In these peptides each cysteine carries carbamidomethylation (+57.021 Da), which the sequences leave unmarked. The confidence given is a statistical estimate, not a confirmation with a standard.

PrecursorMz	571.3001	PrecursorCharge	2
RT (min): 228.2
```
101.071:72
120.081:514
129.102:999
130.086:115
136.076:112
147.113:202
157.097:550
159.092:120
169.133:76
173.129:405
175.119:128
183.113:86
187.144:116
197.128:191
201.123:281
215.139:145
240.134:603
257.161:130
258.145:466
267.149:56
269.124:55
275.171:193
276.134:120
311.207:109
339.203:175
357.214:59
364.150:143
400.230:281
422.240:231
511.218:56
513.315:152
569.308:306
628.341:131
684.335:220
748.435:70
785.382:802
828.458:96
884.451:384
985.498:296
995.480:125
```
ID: (carb)-LTVTDFFQK
Estimated confidence: 0.99
Mods: carbamylation on the N-terminus; Formula: C53H80N12O16; Mass error: +3.6 ppm; Share of listed intensity explained: 80%; Cleavages seen: 8 of 8; Protein: Rhophilin-2 (RHPN2, Q8IUC4); Order not shown by the fragments: none
Labelled peaks:
ion	m/z
Imm-Q	101.071
Imm-F	120.081
a1	129.102
y1-NH3	130.086
y1	147.113
b1	157.097
internal TV-CO	173.129
internal TV-H2O	183.113
internal TV	201.123
b2-H2O	240.134
y2-H2O	257.161
b2	258.145
y2	275.171
internal FQ	276.134
b3-H2O	339.203
b3	357.214
internal TDF	364.150
y3	422.240
internal TDFF	511.218
y4	569.308
y5	684.335
y6	785.382
y7	884.451
y8	985.498
b8	995.480

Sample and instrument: Sample: Homo sapiens. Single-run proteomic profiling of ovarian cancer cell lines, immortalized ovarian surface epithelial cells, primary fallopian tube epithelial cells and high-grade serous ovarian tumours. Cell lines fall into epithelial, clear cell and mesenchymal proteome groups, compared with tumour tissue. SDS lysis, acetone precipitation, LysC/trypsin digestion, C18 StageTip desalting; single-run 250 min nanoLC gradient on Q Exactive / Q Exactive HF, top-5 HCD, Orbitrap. The proteins underwent trypsin digestion. Method used for fragmentation: HCD.